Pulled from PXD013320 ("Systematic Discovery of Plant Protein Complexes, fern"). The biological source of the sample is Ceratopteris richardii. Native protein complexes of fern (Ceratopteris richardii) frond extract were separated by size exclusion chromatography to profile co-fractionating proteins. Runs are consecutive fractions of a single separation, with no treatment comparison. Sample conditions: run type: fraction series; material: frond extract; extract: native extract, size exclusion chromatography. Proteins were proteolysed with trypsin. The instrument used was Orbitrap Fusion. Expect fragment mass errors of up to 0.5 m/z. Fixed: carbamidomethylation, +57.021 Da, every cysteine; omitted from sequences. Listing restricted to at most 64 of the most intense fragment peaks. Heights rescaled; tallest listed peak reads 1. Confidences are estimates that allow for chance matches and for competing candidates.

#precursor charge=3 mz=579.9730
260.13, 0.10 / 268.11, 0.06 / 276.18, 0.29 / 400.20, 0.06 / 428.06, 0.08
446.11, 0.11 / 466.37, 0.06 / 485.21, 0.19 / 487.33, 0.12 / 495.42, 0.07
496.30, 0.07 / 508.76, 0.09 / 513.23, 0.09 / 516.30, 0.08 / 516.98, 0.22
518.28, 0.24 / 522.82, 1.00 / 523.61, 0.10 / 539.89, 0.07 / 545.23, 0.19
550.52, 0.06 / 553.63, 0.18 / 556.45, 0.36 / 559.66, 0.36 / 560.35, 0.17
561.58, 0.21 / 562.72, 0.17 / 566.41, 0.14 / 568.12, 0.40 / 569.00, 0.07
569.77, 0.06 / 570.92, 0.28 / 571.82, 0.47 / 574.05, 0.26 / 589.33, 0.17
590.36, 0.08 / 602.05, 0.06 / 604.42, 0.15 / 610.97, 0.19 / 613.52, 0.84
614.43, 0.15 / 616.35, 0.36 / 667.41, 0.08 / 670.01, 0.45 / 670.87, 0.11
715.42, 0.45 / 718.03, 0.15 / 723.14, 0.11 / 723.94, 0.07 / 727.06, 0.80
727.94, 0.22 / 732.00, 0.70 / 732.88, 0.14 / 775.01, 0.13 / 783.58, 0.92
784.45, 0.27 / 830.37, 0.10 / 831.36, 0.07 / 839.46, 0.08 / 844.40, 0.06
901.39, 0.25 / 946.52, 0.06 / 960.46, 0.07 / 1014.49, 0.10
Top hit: ATLNLGHTFGHAIETR - 99%
Modified residues: none; Error: +0.8 ppm; Intensity explained: 54%; Source protein: 3-dehydroquinate synthase, chloroplastic (KP509_12G093200, A0A8T2TL65); Taxon: Ceratopteris richardii; Stretches of unproven order: G6-H7, T8-H11, T15-R16
Assigned peaks:
260.13, 0.10 ? / 268.11, 0.06 b3-H2O+ / 276.18, 0.29 y2+ / 400.20, 0.06 b4+ / 428.06, 0.08 ?
446.11, 0.11 ? / 466.37, 0.06 ? / 485.21, 0.19 y13+++ or a5+ / 487.33, 0.12 ? / 495.42, 0.07 b5-H2O+
496.30, 0.07 ? / 508.76, 0.09 ? / 513.23, 0.09 b5+ / 516.30, 0.08 y9++ / 516.98, 0.22 ?
518.28, 0.24 y4+ / 522.82, 1.00 y14+++ / 523.61, 0.10 ? / 539.89, 0.07 ? / 545.23, 0.19 ?
550.52, 0.06 ? / 553.63, 0.18 ? / 556.45, 0.36 y15+++ / 559.66, 0.36 ? / 560.35, 0.17 ?
561.58, 0.21 ? / 562.72, 0.17 ? / 566.41, 0.14 b11-H2O++ / 568.12, 0.40 ? / 569.00, 0.07 ?
569.77, 0.06 ? / 570.92, 0.28 ? / 571.82, 0.47 ? / 574.05, 0.26 prec-H2O+++ / 589.33, 0.17 y5+
590.36, 0.08 y5+ isotope / 602.05, 0.06 b12-H2O++ / 604.42, 0.15 y11-H2O++ / 610.97, 0.19 b12++ / 613.52, 0.84 y11++
614.43, 0.15 ? / 616.35, 0.36 ? / 667.41, 0.08 b13++ / 670.01, 0.45 y12++ / 670.87, 0.11 ?
715.42, 0.45 ? / 718.03, 0.15 y13-H2O++ / 723.14, 0.11 ? / 723.94, 0.07 ? / 727.06, 0.80 y13++
727.94, 0.22 ? / 732.00, 0.70 b14++ / 732.88, 0.14 ? / 775.01, 0.13 ? / 783.58, 0.92 y14++ or y7+
784.45, 0.27 ? / 830.37, 0.10 ? / 831.36, 0.07 ? / 839.46, 0.08 ? / 844.40, 0.06 ?
901.39, 0.25 ? / 946.52, 0.06 ? / 960.46, 0.07 ? / 1014.49, 0.10 ?